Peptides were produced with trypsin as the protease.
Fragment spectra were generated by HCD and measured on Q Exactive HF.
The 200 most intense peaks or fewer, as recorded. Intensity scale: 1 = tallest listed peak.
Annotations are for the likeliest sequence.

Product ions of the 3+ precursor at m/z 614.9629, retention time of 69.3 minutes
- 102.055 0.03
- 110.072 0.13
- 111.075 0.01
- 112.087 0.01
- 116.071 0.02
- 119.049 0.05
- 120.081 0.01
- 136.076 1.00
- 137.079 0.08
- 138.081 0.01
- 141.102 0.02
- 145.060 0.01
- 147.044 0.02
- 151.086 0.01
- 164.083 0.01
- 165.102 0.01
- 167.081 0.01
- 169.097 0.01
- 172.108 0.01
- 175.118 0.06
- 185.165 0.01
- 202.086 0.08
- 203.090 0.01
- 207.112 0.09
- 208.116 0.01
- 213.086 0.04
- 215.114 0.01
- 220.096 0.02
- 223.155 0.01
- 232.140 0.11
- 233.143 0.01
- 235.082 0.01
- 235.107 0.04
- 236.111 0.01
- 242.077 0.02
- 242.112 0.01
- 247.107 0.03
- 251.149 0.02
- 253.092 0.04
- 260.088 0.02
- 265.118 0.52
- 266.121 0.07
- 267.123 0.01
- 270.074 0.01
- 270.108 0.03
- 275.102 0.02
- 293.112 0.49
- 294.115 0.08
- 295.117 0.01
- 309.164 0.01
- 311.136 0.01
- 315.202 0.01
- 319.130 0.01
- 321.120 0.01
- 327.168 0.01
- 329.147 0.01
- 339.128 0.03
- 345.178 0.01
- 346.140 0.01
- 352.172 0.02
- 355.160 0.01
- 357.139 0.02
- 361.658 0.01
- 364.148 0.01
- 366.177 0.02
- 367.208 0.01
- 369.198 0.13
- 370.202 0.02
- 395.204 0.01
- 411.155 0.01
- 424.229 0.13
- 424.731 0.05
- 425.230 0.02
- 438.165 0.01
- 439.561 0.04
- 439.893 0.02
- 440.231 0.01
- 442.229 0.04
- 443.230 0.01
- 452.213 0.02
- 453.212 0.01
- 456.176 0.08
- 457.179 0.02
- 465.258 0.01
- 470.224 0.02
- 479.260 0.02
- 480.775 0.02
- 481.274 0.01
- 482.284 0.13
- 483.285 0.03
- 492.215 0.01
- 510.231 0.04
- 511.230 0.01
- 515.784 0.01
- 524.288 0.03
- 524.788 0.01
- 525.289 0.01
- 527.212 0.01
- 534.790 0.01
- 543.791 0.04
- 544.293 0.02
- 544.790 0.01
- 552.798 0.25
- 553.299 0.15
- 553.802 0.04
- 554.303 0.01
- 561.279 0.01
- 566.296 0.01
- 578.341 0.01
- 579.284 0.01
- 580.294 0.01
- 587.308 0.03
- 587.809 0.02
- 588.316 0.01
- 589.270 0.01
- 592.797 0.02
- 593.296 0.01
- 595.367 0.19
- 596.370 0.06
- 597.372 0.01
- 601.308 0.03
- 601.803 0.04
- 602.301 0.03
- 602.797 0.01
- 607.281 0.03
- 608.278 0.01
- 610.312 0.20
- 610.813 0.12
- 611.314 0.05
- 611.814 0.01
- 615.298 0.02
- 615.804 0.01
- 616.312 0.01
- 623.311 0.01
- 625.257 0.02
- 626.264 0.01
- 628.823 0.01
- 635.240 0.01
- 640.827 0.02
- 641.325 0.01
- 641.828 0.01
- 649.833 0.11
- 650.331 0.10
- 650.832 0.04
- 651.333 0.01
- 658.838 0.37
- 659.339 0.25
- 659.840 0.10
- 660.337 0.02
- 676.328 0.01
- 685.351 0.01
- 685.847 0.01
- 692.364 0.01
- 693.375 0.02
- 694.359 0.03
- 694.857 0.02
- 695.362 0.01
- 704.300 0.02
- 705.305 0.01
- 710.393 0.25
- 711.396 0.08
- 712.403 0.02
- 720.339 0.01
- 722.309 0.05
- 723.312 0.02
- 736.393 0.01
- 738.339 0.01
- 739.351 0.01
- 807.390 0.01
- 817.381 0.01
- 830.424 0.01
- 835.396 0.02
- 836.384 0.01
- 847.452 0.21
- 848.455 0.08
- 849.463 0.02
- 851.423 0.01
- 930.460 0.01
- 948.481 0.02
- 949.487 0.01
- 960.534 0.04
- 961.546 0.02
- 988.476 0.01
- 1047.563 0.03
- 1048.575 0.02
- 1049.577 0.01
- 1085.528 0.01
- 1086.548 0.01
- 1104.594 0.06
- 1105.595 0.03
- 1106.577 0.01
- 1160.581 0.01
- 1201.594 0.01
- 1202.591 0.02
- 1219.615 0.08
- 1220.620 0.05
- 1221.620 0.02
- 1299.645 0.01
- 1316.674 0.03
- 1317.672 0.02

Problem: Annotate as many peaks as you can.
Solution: 175.118 (y1 +R), 232.140 (y2 +G), 369.198 (y3 +H), 482.284 (y4 +L), 595.367 (y5 +I), 710.393 (y6 +D), 847.452 (y7 +H), 424.229 (y7++), 960.534 (y8 +L), 480.775 (y8++), 1047.563 (y9 +S), 524.288 (y9++), 1104.594 (y10 +G), 552.798 (y10++), 293.112 (b2 +YE), 625.257 (b5 +FAN), 215.114 (y2-NH3), 352.172 (y3-NH3), 465.258 (y4-NH3), 578.341 (y5-NH3), 830.424 (y7-NH3), 543.791 (y10-H2O++), 601.308 (y11-NH3++), 275.102 (b2-H2O), 265.118 (a2), 145.060 (internal GS), 223.155 (internal LH-CO), 251.149 (internal LH), 253.092 (internal HD), 366.177 (internal LHD), 395.204 (internal GSLH), 479.260 (internal LHDI), 102.055 (E immonium), 110.072 (H immonium), 112.087 (R-NH3 immonium), 120.081 (F immonium), 136.076 (Y immonium), 111.075 (H immonium isotope), 137.079 (Y immonium isotope), 138.081 (Y immonium 2nd isotope), 233.143 (y2 isotope), 266.121 (a2 isotope), 267.123 (a2 2nd isotope), 294.115 (b2 isotope), 295.117 (b2 2nd isotope), 370.202 (y3 isotope), 424.731 (y7++ isotope), 425.230 (y7++ 2nd isotope), 481.274 (y8++ isotope), 483.285 (y4 isotope), 524.788 (y9++ isotope), 525.289 (y9++ 2nd isotope), 544.293 (y10-H2O++ isotope), 544.790 (y10-H2O++ 2nd isotope), 553.299 (y10++ isotope), 553.802 (y10++ 2nd isotope), 554.303 (y10++ 3rd isotope), 596.370 (y5 isotope), 597.372 (y5 2nd isotope), 626.264 (b5 isotope), 711.396 (y6 isotope), 712.403 (y6 2nd isotope), 848.455 (y7 isotope), 849.463 (y7 2nd isotope), 1048.575 (y9 isotope), 1049.577 (y9 2nd isotope), 1105.595 (y10 isotope)

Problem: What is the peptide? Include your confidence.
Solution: YEFANNGSLHDILHGR [0.90]

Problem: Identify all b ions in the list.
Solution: b2 and b5.